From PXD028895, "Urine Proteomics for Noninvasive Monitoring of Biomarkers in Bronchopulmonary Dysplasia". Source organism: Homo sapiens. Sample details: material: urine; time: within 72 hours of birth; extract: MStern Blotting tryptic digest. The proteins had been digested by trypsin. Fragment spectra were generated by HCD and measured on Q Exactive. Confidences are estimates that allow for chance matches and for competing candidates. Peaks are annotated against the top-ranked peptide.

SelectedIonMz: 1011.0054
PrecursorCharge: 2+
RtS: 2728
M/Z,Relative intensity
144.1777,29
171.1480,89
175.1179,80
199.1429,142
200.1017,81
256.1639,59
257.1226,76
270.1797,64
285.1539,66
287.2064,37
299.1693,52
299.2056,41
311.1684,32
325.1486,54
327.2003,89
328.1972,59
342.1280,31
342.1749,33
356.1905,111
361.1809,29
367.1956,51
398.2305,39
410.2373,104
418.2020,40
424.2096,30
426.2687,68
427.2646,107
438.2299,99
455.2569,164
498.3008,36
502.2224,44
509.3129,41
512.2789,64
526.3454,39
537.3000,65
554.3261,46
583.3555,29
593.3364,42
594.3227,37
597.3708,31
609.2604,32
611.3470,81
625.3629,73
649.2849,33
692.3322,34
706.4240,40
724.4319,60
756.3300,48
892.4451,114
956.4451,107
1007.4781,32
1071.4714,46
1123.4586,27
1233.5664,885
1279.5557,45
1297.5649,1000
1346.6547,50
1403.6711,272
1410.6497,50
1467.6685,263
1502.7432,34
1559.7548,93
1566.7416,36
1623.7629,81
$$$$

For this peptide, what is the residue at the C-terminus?
Arginine, R.

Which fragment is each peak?
a2 = 171.1480, y1 = 175.1179, b2 = 199.1429, internal AQ = 200.1017, internal AQG = 257.1226, b3 = 270.1797, internal QGV = 285.1539, internal VAQ = 299.1693, internal GVGI = 327.2003, internal PED = 342.1280, internal QGVG = 342.1749, internal VAQG = 356.1905, y3 = 361.1809, a5 = 427.2646, b5-NH3 = 438.2299, b5 = 455.2569, b6-NH3 = 537.3000, b6 = 554.3261, a7 = 583.3555, b7-H2O = 593.3364, b7-NH3 = 594.3227, y5 = 609.2604, b7 = 611.3470, y11++ = 649.2849, y6-CH4SO = 692.3322, b8-H2O = 706.4240, b8 = 724.4319, y6 = 756.3300, y8-CH4SO = 892.4451, y8 = 956.4451, y9-CH4SO = 1007.4781, y9 = 1071.4714, y11-CH4SO = 1233.5664, y11-H2O = 1279.5557, y11 = 1297.5649, y12-CH4SO = 1346.6547, y13-CH4SO = 1403.6711, y12 = 1410.6497, y13 = 1467.6685, y14-CH4SO = 1502.7432, y15-CH4SO = 1559.7548, y14 = 1566.7416, y15 = 1623.7629

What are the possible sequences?
VVAQGVGIPEDSIFTM[Oxidation]ADR
Assignment confidence: 99%
Next best: -

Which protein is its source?
Protein AMBP (AMBP, P02760), residues 167 to 185.

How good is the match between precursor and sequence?
The theoretical m/z is 1011.0040, which gives an error of +1.3 ppm.